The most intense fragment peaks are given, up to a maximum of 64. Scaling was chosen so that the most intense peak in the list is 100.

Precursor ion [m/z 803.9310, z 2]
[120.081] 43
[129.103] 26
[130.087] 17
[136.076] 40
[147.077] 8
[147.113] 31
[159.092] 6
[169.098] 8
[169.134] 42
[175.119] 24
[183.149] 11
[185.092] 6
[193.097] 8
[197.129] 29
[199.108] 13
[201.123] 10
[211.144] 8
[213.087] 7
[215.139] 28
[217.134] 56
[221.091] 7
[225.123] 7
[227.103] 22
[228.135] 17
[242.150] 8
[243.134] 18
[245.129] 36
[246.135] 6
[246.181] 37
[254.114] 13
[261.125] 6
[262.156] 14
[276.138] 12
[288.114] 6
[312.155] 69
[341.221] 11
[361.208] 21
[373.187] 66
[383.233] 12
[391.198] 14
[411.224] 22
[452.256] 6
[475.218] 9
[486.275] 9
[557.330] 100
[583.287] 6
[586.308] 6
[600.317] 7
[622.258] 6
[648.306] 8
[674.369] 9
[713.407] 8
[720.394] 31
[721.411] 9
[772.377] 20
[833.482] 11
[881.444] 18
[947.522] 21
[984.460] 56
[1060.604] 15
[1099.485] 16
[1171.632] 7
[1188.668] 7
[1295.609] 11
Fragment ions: [(147.113, "y1"), (246.181, "y2"), (361.208, "y3"), (557.330, "y5"), (720.394, "y6"), (833.482, "y7"), (947.522, "y8"), (1060.604, "y9"), (1188.668, "y10"), (129.103, "y1-H2O"), (130.087, "y1-NH3"), (1171.632, "y10-NH3"), (254.114, "b3-H2O"), (147.077, "a2"), (312.155, "int(PVD)"), (341.221, "int(LNL)"), (373.187, "int(PFQ)"), (391.198, "int(NLY)"), (475.218, "int(YPVD)"), (486.275, "int(PFQL)"), (600.317, "int(PFQLN)"), (120.081, "immonium F"), (136.076, "immonium Y")]
Possible identities:
  SSPFQLNLYPVDVK	firm, 99%
Mods: none
Calculated monoisotopic mass: 1605.8403 Da
Error: +4.5 ppm
Bonds covered: 9 of 13
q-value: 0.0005
Taxon: Caenorhabditis elegans
Measured neutral mass: 1605.847 Da
Order taken from the database: S1-F4, P10-V11
Apparently also in the isolation window: ELAPVDPDWFYTR, charge 2, m/z 804.89; its peaks: y1 175.119, b2 243.134, b4 411.224, y5 772.377, y7 984.460, y8 1099.485, y10 1295.609

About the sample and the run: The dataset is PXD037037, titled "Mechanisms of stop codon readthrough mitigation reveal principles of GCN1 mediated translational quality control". The study covers Caenorhabditis elegans and Homo sapiens. Proteolytic enzyme: trypsin. Mass spectrometer Q Exactive HF, fragmentation HCD.